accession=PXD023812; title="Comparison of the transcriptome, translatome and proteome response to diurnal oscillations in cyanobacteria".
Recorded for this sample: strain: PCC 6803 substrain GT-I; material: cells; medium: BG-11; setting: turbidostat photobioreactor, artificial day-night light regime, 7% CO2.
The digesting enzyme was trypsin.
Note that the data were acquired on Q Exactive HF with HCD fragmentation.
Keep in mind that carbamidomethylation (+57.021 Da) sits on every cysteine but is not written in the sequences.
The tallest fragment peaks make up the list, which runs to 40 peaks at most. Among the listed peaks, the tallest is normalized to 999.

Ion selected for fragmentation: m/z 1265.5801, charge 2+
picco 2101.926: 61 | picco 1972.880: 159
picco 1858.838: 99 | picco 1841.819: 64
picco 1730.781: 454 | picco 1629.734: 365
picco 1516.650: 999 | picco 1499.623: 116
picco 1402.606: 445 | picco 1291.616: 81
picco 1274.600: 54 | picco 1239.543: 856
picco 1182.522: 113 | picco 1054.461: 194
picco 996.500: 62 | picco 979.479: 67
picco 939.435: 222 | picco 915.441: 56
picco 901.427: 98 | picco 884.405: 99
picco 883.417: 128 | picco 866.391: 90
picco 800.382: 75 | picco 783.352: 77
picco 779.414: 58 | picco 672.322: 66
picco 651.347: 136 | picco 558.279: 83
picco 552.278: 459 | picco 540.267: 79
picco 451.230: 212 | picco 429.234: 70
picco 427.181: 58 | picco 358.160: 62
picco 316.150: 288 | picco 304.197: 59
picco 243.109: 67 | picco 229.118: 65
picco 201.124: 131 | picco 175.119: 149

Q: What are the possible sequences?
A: SIDLENQTINYGQDCQVTFER - 0.99

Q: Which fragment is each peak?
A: {"175.119": "y_1", "201.124": "b_2", "229.118": "ID internal", "243.109": "NQ internal", "316.150": "b_3", "358.160": "DLE internal", "429.234": "b_4", "451.230": "y_3", "540.267": "b_5-H2O", "552.278": "y_4", "558.279": "b_5", "651.347": "y_5", "672.322": "b_6", "783.352": "b_7-NH3", "800.382": "b_7", "883.417": "b_8-H2O", "884.405": "b_8-NH3", "901.427": "b_8", "939.435": "y_7", "996.500": "b_9-H2O", "1054.461": "y_8", "1182.522": "y_9", "1239.543": "y_10", "1274.600": "b_11-NH3", "1291.616": "b_11", "1402.606": "y_11", "1499.623": "y_12-NH3", "1516.650": "y_12", "1629.734": "y_13", "1730.781": "y_14", "1841.819": "y_15-NH3", "1858.838": "y_15", "1972.880": "y_16", "2101.926": "y_17"}

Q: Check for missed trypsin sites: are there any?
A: Count: 0.